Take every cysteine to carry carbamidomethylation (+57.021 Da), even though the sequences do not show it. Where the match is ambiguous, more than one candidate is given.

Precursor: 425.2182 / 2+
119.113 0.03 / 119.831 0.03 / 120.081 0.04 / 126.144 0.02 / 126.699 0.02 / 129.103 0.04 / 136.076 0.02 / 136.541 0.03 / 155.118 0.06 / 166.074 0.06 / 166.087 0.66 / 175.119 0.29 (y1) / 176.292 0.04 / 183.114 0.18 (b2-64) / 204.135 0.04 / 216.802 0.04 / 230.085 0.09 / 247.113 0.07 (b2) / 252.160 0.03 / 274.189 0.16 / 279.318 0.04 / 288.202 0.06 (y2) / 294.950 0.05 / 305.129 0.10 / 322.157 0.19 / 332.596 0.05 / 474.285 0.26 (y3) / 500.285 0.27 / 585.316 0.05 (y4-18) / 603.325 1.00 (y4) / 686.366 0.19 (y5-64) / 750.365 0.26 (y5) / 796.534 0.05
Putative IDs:
  VM[Oxidation]EWLR (0.99)
Chemical formula: C38H60N10O10S | Theoretical neutral mass: 848.4215 Da | Error: +0.5 ppm

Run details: Derived from Homo sapiens. Protease used: trypsin. Acquired with HCD fragmentation.